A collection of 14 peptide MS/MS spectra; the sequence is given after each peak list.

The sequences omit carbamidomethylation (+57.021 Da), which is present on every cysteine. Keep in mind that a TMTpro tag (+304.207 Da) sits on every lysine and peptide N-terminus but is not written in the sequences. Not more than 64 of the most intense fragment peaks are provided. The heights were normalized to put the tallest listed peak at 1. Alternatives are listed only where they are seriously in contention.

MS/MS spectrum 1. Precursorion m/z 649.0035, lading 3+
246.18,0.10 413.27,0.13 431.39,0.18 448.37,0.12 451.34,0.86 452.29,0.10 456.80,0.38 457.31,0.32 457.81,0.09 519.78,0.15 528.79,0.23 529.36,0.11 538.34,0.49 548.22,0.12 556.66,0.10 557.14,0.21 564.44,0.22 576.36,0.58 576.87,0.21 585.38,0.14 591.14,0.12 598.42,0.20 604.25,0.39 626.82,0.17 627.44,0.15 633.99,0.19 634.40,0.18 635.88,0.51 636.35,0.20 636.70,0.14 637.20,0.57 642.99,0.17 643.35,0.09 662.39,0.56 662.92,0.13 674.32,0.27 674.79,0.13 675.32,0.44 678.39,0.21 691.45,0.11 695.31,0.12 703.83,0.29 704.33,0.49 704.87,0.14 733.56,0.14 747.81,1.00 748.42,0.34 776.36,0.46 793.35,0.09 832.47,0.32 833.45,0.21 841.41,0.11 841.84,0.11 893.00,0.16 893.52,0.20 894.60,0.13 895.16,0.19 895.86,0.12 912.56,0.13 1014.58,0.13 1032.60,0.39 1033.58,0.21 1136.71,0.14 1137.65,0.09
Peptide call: VAPGYYTLTADQDAR
Conf.: 90%
Fragment assignments:
- y2, 246.18
- y5, 604.25
- y6, 675.32
- y7, 776.36
- b7 2+, 528.79
- b8 2+, 585.38
- b9 2+, 635.88
- b2-H2O, 457.31
- b8-H2O 2+, 576.36
- b10-H2O 2+, 662.39
- parent-H2O 3+, 643.35

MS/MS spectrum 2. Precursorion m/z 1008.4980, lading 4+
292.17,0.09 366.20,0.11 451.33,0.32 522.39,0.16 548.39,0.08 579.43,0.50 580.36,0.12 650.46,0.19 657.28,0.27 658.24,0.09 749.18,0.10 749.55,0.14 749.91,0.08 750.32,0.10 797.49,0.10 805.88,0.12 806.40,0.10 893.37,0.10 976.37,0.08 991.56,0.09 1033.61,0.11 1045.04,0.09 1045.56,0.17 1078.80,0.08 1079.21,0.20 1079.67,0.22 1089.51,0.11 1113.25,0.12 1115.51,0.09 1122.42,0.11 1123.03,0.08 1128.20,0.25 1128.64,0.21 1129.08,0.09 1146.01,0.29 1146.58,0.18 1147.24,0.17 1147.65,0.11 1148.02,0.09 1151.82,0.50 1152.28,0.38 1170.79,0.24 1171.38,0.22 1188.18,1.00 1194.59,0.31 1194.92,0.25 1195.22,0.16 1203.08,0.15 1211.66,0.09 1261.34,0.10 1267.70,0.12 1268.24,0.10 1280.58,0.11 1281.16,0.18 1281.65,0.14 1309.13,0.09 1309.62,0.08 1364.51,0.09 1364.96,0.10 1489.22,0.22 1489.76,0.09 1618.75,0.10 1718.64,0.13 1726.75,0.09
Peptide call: GEASEDLCEMALDPELLLLRDDGEEEFAGAK
Conf.: 90%
Fragment assignments:
- y1, 451.33
- y2, 522.39
- y3, 579.43
- y4, 650.46
- y5, 797.49
- y27 3+, 1128.64
- b6, 893.37
- b15 2+, 976.37
- b17 2+, 1089.51
- b18 2+, 1146.01
- b20 2+, 1280.58
- y20 2+ or a9, 1267.70
- y3 13C, 580.36

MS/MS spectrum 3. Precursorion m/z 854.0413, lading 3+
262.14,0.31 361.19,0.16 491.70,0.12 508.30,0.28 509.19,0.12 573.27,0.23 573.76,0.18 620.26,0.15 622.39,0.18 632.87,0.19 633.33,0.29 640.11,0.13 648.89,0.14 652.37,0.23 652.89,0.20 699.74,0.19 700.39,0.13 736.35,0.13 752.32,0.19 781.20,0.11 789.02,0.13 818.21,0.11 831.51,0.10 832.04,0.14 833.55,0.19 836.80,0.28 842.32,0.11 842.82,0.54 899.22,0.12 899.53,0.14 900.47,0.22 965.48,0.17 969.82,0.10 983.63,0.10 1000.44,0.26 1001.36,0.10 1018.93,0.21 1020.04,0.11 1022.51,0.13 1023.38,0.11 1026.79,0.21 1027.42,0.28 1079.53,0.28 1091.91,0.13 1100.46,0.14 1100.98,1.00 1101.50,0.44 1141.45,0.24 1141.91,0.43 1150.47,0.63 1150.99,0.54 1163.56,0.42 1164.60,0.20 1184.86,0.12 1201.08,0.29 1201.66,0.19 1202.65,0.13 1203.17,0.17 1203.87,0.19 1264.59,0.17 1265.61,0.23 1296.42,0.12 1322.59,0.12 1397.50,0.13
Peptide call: TCDAFTYTGCGGNDNNFVSR
Conf.: 99%
Fragment assignments:
- y2, 262.14
- y3, 361.19
- y4, 508.30
- y5, 622.39
- y6, 736.35
- y8, 965.48
- y9, 1022.51
- y10, 1079.53
- y11 2+, 620.26
- y12, 1296.42
- y12 2+, 648.89
- y13, 1397.50
- y15 2+, 831.51
- b4, 752.32
- b5, 899.53
- b6, 1000.44
- b7, 1163.56
- b8, 1264.59
- b15 2+, 969.82
- b16 2+, 1027.42
- b17 2+, 1100.46
- b18 2+, 1150.47
- y4 13C, 509.19
- b6 13C, 1001.36
- b7 13C, 1164.60

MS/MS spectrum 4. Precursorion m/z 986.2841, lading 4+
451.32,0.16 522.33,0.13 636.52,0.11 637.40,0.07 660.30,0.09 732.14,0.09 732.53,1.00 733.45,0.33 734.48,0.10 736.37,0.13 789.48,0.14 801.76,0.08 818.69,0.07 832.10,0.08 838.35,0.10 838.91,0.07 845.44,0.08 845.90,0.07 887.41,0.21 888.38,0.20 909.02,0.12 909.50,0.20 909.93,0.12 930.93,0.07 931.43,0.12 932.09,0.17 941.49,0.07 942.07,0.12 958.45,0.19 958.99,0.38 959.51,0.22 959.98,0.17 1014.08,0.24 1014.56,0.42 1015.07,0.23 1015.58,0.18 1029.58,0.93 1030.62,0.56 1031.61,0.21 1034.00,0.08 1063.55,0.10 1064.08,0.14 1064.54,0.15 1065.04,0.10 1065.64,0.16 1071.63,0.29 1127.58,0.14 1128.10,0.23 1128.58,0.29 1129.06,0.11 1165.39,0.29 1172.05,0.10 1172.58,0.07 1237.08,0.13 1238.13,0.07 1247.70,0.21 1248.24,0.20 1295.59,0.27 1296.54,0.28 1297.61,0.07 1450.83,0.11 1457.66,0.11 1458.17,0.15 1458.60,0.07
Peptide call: IQDVGLVPMGGVMSGAVPAAAAQEAVEEDIPIAK
Conf.: 90%
Fragment assignments:
- y1, 451.32
- y2, 522.33
- y4, 732.53
- y5, 845.44
- y17 2+, 1014.08
- y18 2+, 1064.08
- y20 2+, 1128.10
- y22 2+, 1237.08
- y27 2+, 1457.66
- b7, 1029.58
- b17 2+, 958.99
- y7-H2O, 1071.63
- a5, 789.48
- y4 13C, 733.45
- b7 13C, 1030.62

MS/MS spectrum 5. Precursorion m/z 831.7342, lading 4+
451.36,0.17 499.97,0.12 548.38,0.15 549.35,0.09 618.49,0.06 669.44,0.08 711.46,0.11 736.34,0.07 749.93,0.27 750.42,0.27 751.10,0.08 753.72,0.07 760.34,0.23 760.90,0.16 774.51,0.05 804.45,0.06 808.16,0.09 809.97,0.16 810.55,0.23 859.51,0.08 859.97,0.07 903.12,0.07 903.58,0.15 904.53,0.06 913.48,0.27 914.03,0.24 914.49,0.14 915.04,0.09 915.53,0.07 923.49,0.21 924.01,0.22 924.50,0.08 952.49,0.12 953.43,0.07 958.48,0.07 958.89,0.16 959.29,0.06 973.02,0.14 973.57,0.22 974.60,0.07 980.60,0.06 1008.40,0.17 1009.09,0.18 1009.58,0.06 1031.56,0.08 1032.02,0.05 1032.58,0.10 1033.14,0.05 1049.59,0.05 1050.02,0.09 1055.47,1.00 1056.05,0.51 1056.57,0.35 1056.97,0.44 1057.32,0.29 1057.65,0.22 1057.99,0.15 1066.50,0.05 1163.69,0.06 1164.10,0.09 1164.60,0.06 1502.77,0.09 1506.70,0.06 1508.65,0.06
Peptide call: SLIGVEYKPVSATGAEDKDK
Conf.: 90%
Fragment assignments:
- y1, 451.36
- y3 2+, 499.97
- y8 2+, 736.34
- y12 2+, 913.48
- y13 3+, 753.72
- y14 3+, 808.16
- y17 3+, 903.12
- b3, 618.49
- b5, 774.51
- b6, 903.58
- b7, 1066.50
- b8 2+, 749.93
- b17 2+, 1164.10
- b19 3+, 958.89
- y2-H2O, 548.38
- y3-H2O, 980.60
- b15-H2O 2+, 1032.58
- b6 13C, 904.53

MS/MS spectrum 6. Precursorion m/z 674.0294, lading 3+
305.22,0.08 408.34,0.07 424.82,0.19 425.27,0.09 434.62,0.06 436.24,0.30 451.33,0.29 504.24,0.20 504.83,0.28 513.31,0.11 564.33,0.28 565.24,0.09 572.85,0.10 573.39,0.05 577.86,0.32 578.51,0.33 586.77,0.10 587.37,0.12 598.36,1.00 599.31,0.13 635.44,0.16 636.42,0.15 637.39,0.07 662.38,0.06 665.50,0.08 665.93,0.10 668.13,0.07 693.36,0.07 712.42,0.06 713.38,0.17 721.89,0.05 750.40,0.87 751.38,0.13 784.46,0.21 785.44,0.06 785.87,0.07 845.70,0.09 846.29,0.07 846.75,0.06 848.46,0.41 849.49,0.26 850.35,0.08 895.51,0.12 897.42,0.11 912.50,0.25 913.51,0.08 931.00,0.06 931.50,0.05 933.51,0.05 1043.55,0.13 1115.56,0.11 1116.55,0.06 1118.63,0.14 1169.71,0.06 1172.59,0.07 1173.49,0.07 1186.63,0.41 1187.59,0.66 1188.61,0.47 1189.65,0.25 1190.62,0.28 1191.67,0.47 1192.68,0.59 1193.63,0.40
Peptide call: YHYVGTFPDGQK
Conf.: 98%
Fragment assignments:
- y1, 451.33
- y5, 848.46
- y5 2+, 424.82
- b6 2+, 513.31
- b7, 1172.59
- b7 2+, 586.77
- b8 2+, 635.44
- b3-H2O, 750.40
- b6-H2O 2+, 504.24
- b10-H2O 2+, 712.42
- parent-H2O 3+, 668.13

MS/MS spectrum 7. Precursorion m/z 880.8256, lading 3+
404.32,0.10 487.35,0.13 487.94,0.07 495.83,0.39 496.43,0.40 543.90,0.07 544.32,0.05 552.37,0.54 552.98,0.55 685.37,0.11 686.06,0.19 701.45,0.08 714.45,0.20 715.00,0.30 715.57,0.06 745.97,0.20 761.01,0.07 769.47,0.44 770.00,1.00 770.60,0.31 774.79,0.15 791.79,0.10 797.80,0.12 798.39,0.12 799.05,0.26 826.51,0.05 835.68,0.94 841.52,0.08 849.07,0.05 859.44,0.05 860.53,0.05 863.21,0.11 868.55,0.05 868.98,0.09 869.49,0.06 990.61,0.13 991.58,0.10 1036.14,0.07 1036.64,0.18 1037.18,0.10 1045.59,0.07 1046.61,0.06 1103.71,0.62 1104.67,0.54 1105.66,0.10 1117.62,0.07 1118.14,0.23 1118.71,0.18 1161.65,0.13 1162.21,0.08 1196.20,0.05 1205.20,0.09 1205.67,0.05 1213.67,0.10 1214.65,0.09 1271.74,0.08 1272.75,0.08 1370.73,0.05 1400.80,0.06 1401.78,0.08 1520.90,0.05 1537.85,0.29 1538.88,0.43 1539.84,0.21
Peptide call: VSSQGNLIPARPAPAPPLYSSLT
Conf.: 90%
Fragment assignments:
- y10, 1045.59
- y12, 1213.67
- y13 2+, 685.37
- y15, 1537.85
- y15 2+, 769.47
- b1, 404.32
- b7, 990.61
- b7 2+, 495.83
- b8, 1103.71
- b10, 1271.74
- b11 2+, 714.45
- b13 2+, 798.39
- b18 2+, 1036.14
- b19 2+, 1117.62
- y15-NH3, 1520.90
- b8 2+ or y5-H2O, 552.37
- y10 13C, 1046.61
- b8 13C, 1104.67
- y12 13C, 1214.65

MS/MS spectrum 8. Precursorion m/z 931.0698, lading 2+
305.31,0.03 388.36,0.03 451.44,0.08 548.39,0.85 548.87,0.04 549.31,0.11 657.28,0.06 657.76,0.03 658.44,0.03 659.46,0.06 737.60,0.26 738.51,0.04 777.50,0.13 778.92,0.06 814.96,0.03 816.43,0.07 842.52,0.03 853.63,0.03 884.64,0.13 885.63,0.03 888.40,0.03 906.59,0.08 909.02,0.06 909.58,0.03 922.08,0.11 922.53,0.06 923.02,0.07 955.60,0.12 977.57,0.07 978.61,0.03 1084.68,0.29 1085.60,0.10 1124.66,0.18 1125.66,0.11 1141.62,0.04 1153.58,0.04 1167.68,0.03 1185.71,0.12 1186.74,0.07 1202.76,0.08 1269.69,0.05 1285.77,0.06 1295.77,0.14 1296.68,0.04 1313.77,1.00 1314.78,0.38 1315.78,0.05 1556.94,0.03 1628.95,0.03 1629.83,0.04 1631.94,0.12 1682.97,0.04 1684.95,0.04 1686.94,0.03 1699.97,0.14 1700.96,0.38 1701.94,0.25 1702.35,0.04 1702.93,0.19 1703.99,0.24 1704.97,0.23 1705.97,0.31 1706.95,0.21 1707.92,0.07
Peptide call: KFAETQPK
Conf.: 99%
Fragment assignments:
- y1, 451.44
- y2, 548.39
- y4, 777.50
- y5, 906.59
- y6, 977.57
- y7, 1124.66
- b1, 737.60
- b2, 884.64
- b3, 955.60
- b4, 1084.68
- b5, 1185.71
- b6, 1313.77
- y3-NH3, 659.46
- b5-H2O, 1167.68
- b6-H2O, 1295.77
- a6, 1285.77
- parent-H2O 2+, 922.08
- b1 13C, 738.51
- b2 13C, 885.63
- y6 13C, 978.61
- b4 13C, 1085.60
- y7 13C, 1125.66
- b5 13C, 1186.74
- b6 13C, 1314.78

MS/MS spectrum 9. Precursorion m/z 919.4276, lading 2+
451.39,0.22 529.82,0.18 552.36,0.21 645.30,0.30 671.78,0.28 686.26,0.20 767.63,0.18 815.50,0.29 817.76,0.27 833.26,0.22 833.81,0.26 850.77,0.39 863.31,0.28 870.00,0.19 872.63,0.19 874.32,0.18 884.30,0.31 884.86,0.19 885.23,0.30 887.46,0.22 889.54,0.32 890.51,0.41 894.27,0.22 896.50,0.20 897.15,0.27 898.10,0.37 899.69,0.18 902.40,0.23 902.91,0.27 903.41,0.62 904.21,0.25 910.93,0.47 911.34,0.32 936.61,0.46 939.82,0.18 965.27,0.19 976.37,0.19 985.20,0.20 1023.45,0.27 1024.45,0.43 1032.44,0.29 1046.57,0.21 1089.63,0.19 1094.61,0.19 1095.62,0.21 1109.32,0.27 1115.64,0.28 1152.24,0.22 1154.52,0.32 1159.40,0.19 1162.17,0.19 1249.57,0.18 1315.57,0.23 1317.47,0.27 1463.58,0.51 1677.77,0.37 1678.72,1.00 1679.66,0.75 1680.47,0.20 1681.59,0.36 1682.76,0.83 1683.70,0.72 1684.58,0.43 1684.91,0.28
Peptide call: AFYECLAACEGSR
Conf.: 90%
Fragment assignments:
- y8, 863.31
- y9, 1023.45
- y10, 1152.24
- y11, 1315.57
- b3, 686.26
- b4, 815.50
- b7, 1159.40
- parent-NH3 2+, 911.34

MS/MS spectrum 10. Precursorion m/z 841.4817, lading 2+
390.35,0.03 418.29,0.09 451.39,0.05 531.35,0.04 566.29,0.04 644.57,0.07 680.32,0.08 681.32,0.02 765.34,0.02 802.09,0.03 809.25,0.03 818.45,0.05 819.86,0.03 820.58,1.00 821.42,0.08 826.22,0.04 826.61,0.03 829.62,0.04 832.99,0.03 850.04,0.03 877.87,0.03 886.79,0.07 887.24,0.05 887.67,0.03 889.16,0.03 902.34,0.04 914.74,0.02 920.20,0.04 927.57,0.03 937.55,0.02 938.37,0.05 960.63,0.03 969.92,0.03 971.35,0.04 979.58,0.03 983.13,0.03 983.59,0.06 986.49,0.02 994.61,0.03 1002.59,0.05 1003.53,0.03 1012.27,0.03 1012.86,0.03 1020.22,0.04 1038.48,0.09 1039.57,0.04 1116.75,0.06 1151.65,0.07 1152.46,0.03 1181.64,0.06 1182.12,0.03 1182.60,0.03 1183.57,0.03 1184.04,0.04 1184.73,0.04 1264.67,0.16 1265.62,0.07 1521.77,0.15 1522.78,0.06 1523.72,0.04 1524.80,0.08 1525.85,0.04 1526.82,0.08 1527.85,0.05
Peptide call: ILLTQENPFFR
Conf.: 99%
Fragment assignments:
- y4, 566.29
- y5, 680.32
- y7, 937.55
- y8, 1038.48
- y9, 1151.65
- y10, 1264.67
- b1, 418.29
- b2, 531.35
- b3, 644.57
- b6, 1002.59
- b7, 1116.75
- a1, 390.35
- y5 13C, 681.32
- b6 13C, 1003.53
- y8 13C, 1039.57
- y9 13C, 1152.46
- y10 13C, 1265.62

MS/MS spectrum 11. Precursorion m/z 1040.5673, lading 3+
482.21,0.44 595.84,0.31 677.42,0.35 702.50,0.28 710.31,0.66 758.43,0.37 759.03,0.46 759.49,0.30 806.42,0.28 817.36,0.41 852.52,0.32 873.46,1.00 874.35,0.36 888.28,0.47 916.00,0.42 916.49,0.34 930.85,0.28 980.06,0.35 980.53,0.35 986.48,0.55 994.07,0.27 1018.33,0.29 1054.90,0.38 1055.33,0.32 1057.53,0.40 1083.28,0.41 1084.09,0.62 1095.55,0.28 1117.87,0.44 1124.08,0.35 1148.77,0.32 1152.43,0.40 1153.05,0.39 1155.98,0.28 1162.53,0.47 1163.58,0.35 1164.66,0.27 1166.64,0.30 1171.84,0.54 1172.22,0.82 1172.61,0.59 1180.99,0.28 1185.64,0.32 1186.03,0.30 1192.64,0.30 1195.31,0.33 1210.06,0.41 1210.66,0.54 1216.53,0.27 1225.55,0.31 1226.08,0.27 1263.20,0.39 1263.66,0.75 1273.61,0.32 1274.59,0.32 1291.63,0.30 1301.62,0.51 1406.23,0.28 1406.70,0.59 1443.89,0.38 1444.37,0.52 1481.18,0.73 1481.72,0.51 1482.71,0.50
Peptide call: IKEPLYYWQQTEDDLTVTIR
Conf.: 90%
Fragment assignments:
- y6, 702.50
- y7, 817.36
- y10, 1162.53
- y12 2+, 710.31
- b7 2+, 758.43
- b13 2+, 1152.43
- b14 2+, 1210.06
- y10 13C, 1163.58

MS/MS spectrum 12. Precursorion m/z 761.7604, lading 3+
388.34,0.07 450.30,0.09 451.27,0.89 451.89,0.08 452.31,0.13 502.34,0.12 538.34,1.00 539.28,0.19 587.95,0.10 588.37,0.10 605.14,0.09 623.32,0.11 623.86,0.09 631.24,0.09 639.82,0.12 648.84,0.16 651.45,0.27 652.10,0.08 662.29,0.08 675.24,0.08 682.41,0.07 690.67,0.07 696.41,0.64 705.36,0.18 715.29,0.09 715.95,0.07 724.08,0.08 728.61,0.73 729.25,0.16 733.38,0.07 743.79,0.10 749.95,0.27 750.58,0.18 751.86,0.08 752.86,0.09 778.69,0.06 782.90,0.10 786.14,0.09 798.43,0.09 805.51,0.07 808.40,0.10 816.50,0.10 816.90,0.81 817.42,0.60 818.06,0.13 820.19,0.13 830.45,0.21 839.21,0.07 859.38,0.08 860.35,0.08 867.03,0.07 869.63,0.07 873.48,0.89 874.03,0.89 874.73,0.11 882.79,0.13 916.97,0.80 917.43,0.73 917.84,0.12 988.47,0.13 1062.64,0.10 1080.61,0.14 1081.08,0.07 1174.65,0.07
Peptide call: ESPLVSAWSEELISK
Conf.: 99%
Fragment assignments:
- y1, 451.27
- y2, 538.34
- y3, 651.45
- y8 2+, 648.84
- b5, 830.45
- b7, 988.47
- b8, 1174.65
- b8 2+, 587.95
- b9 2+, 631.24
- b12 2+, 816.90
- b13 2+, 873.48
- b14 2+, 916.97
- y2 13C, 539.28

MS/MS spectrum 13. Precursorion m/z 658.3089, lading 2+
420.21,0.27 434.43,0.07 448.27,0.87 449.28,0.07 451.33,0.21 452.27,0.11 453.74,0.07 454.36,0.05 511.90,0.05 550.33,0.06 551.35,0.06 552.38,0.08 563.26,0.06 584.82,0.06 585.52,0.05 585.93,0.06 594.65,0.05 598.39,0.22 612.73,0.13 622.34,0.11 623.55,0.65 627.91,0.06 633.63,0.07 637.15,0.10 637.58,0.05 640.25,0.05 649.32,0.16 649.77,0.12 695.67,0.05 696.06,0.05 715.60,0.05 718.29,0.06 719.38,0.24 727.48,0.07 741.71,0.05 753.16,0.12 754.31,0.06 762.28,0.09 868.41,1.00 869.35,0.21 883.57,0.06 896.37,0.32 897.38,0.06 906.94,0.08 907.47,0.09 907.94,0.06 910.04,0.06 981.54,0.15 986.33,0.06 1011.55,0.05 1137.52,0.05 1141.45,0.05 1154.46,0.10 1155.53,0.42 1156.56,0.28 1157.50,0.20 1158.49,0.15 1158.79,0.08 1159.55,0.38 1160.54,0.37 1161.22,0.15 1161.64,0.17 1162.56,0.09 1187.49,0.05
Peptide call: DMAMDLCR
Conf.: 99%
Fragment assignments:
- y3, 448.27
- y4, 563.26
- y7, 896.37
- b1, 420.21
- b2, 551.35
- b3, 622.34
- b5, 868.41
- b6, 981.54
- b7, 1141.45
- parent-H2O 2+, 649.32
- y3 13C, 449.28
- b5 13C, 869.35
- y7 13C, 897.38

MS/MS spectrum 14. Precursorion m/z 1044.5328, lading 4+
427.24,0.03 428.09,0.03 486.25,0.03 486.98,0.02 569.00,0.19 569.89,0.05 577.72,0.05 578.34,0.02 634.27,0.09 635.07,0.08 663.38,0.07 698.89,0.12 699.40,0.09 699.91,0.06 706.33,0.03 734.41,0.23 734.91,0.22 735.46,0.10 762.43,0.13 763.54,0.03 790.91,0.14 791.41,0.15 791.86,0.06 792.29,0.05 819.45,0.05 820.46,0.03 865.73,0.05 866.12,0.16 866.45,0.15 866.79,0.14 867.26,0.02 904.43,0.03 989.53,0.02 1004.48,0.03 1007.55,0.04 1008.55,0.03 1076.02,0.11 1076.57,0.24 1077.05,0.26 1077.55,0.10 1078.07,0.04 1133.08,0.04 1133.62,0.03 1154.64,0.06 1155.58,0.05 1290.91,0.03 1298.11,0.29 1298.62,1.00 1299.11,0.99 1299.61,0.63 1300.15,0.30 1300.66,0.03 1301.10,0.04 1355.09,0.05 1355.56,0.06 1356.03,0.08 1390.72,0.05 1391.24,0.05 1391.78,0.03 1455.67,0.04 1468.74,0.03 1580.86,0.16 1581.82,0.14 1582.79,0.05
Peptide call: GTEAVGSTFLEAIPM(ox)SLPPDVEFNRPFLCILYDR
Conf.: 90%
Fragment assignments:
- y17 2+, 1076.02
- y21 2+, 1298.62
- y21 3+, 866.12
- b4, 663.38
- b5, 762.43
- b6, 819.45
- b8, 1007.55
- b9, 1154.64
- b10 2+, 634.27
- b11 2+, 698.89
- b13, 1580.86
- b13 2+, 790.91
- b8-H2O, 989.53
- b5 13C, 763.54
- b6 13C, 820.46
- b8 13C, 1008.55
- b9 13C, 1155.58
- b13 13C, 1581.82

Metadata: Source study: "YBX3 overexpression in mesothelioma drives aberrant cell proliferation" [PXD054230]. The sample derives from Homo sapiens. The study examines changes in RNA-binding proteins in malignant pleural mesothelioma using orthogonal organic phase separation (OOPS). Interfaces (RNA-bound proteins) and inputs (total proteome) of three patient-derived mesothelioma cell lines and healthy primary control cells grown under standard conditions were TMT-multiplexed and analysed, with each deposited result covering all cell lines. OOPS (AGPC phase partition) interfaces and inputs solubilised in RapiGest, reduced, alkylated, trypsin digested, TMTpro labelled, high-pH reverse-phase fractionated; nano-LC C18 on Orbitrap Eclipse, DDA with TMT MS2/MS3. The sample: material: cultured cells; mixed conditions: mesothelioma patient-derived cell lines 7T, 8T, 13T and healthy primary control cells. Peptides were produced with trypsin as the protease. Spectra were acquired by CID fragmentation. Fragments were measured at unit resolution, so match them within 0.5 m/z.